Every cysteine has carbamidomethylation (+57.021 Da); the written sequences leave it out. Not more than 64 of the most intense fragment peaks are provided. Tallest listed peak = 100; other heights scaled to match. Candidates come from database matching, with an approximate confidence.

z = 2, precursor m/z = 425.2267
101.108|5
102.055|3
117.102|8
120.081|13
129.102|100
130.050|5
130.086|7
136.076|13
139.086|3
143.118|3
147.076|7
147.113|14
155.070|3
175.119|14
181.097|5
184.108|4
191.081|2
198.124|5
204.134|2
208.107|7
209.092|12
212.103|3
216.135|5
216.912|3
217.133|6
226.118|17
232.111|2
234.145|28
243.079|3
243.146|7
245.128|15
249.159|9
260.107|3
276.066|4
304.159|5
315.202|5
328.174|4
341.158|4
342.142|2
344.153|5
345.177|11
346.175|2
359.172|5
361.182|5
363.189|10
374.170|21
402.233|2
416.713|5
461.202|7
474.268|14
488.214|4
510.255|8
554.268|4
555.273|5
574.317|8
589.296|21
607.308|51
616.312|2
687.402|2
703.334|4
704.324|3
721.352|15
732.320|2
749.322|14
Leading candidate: KNPFESK, 99%
Modifications: none
Calculated mass: 848.4392 Da
Mass error: -0.4 ppm
Bond coverage: 6 of 6
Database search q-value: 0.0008
Species: Anncaliia algerae
Precursor neutral mass: 848.439 Da
Order taken from the database: none
Interpreted peaks:
a1 101.108
E immonium 102.055
F immonium 120.081
y1-H2O 129.102
y1-NH3 130.086
y1 147.113
y2-H2O 216.135
b2-NH3 226.118
y2 234.145
b2 243.146
y5++ 304.159
y3-H2O 345.177
int. NPF 359.172
y6++ 361.182
y3 363.189
int. PFE 374.170
precursor-NH3++ 416.713
int. PFES 461.202
int. NPFE 488.214
y4 510.255
y5-H2O 589.296
y5 607.308
b5 616.312
b6 703.334
y6-NH3 704.324
y6 721.352

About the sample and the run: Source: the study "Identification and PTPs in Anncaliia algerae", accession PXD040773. The origin of the sample is Anncaliia algerae. The sample: material: purified polar tubes from germinated spores; extract: total extract: 2.5% SDS with 100 mM DTT. The enzyme used for digestion was trypsin. Mass spectrometer Q Exactive HF, fragmentation HCD.